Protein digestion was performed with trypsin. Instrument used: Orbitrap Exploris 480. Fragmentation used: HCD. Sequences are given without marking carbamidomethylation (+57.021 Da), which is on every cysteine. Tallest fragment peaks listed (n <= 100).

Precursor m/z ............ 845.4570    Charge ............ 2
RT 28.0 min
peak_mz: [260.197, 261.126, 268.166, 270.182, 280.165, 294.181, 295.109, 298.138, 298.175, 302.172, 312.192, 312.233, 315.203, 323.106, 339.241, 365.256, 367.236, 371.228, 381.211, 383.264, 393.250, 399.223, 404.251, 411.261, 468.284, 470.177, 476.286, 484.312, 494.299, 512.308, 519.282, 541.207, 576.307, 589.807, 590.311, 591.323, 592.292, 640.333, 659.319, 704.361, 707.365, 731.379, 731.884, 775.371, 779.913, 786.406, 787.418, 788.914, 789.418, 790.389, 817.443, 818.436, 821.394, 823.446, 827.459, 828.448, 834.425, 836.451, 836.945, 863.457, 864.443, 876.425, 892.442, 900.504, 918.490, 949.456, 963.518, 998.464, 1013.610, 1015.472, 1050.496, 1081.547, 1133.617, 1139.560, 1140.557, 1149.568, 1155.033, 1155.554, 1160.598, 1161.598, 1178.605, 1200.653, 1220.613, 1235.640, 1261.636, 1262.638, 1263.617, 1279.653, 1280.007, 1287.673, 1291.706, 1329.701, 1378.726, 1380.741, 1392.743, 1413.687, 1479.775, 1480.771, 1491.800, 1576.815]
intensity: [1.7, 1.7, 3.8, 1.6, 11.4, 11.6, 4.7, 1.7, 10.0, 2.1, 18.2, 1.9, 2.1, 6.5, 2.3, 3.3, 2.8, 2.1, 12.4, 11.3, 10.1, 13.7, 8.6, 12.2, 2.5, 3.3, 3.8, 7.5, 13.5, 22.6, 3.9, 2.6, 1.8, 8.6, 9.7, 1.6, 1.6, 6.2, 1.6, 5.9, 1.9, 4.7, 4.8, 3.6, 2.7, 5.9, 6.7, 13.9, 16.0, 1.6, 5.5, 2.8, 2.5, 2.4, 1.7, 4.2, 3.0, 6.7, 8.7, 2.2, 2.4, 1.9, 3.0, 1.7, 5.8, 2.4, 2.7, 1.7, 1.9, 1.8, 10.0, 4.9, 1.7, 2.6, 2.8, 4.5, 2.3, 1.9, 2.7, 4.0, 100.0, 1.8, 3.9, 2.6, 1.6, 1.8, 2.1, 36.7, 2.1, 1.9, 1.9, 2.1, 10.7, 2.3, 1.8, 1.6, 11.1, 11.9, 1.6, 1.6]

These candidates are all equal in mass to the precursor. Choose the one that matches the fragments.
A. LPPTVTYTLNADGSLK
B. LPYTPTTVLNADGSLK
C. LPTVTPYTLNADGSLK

C fits best. b and y ions matched: 11 for A, 9 for B and 19 for C.

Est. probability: 99%
Ions assigned:
260.197,y(2) +LK
404.251,y(4) +GS
519.282,y(5) +D
590.311,y(6) +A
704.361,y(7) +N
817.443,y(8) +L
918.490,y(9) +T
1081.547,y(10) +Y
1178.605,y(11) +P
589.807,y(11)^2
1279.653,y(12) +T
640.333,y(12)^2
1378.726,y(13) +V
1479.775,y(14) +T
1576.815,y(15) +P
788.914,y(15)^2
312.192,b(3) +LPT
411.261,b(4) +V
512.308,b(5) +T
1160.598,y(11)-18
1261.636,y(12)-18
1262.638,y(12)-17
731.379,y(14)-18^2
779.913,y(15)-18^2
294.181,b(3)-18
393.250,b(4)-18
494.299,b(5)-18
1413.687,b(14)-17
383.264,a(4)
484.312,a(5)
836.451,precursor-18^2
836.945,precursor-17^2
261.126,PY internal
280.165,PTV-18 internal
298.175,PTV internal
302.172,TVT internal
399.223,PTVT internal
731.884,y(14)-18^2 M+1
789.418,y(15)^2 M+1
1480.771,y(14) M+1